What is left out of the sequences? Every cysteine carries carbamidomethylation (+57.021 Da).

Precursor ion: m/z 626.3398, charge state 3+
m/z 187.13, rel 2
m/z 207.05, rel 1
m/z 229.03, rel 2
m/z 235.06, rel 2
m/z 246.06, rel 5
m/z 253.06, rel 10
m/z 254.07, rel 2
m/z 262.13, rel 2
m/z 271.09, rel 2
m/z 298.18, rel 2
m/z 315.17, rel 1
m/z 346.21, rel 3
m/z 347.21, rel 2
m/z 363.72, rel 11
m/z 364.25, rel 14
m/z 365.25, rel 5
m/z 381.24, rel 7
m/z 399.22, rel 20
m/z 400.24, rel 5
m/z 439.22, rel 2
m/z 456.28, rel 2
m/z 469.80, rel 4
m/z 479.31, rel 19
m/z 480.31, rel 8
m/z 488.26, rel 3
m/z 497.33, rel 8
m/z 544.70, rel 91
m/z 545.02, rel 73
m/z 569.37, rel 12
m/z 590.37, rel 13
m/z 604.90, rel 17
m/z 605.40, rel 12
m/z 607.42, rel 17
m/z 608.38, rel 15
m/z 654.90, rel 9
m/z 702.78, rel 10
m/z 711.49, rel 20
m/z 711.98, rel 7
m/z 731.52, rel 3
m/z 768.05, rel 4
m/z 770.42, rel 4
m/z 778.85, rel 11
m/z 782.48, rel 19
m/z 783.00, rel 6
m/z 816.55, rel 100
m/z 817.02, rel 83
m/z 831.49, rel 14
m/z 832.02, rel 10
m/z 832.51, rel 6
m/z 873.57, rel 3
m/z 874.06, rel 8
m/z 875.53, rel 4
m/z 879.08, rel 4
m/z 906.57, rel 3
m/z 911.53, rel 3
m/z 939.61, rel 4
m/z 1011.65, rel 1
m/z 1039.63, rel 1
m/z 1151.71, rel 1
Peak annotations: y_6++ at 363.72; y_8++ at 469.80; y_10++ at 590.37; y_11++ at 654.90; y_12++ at 711.49; y_13++ at 768.05; y_14++ at 816.55; y_14+++ at 544.70; y_15++ at 873.57; b_2 at 246.06; b_4 at 456.28; b_5 at 569.37; b_8 at 939.61; b_10 at 1151.71; b_4-NH3 at 439.22
Candidate: MNPLLEQIPDPQGLRR
How sure: 0.99
Theoretical neutral mass: 1875.9989 Da; Error: -0.7 ppm; Intensity explained: 38%; Backbone bonds with an ion: 8 of 15; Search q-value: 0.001; Protein's organism: Acidithiobacillus caldus; Neutral mass: 1875.998 Da; Residues whose order the peaks leave open: Q7-I8, P9-D10, P11-R16

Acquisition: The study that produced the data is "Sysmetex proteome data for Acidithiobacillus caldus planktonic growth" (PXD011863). Derived from Acidithiobacillus caldus. Conditions of this sample: material: planktonic cells. The proteins underwent trypsin digestion. Recorded on LTQ Orbitrap Elite. Low-resolution MS/MS; allow 0.5 m/z on fragment masses.